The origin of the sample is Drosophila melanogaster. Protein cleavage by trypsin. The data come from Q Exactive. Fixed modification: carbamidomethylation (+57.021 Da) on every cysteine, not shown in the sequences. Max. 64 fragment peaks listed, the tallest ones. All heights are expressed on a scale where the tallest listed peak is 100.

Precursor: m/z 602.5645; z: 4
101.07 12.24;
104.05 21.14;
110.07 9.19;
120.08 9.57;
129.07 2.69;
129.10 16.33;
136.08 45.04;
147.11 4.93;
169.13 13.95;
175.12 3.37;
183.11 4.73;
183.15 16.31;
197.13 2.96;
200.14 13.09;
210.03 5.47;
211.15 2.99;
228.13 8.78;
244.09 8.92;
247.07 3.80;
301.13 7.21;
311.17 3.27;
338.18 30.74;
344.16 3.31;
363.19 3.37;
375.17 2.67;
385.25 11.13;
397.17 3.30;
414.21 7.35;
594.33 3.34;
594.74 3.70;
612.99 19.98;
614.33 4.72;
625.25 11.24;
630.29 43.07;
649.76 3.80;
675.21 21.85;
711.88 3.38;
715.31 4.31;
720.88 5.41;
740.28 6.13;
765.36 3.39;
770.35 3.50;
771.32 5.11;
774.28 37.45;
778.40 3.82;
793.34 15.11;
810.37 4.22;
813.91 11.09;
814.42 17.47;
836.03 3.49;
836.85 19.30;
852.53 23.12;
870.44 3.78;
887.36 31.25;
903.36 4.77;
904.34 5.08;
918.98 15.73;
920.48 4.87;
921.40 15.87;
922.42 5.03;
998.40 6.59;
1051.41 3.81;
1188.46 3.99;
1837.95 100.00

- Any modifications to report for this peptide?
  Yes, report oxidation on M3.

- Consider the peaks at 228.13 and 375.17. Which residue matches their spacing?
  The peaks are 147.04 apart, matching methionine (M) with oxidation with residue mass 147.04.

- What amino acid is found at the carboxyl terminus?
  R (arginine).

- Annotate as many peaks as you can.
  m/z 101.07: Q immonium
m/z 104.05: M immonium
m/z 175.12: y1
m/z 200.14: a2
m/z 228.13: b2
m/z 311.17: b3-CH4SO
m/z 375.17: b3
m/z 385.25: y3
m/z 612.99: y16 3+
m/z 711.88: y12-H2O 2+
m/z 720.88: y12 2+
m/z 778.40: y13 2+
m/z 813.91: y14 2+
m/z 814.42: y14 2+ isotope
m/z 852.53: y7
m/z 870.44: y15 2+
m/z 918.98: y16 2+

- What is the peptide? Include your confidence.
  {"NLM(+15.99)PVPIADCDGQKPEIKPIR": "99%"}

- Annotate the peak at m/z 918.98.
  At m/z 918.98: y16 2+, corresponding to the last 16 residues (PIADCDGQKPEIKPIR), charge 2+.

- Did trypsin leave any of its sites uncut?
  None were missed.

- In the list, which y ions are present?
  y1, y3, y7, y12, y13, y14, y15 and y16.

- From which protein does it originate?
  GH11706p (Dmel\CG14355, Q9VFM5), residues 330 to 350.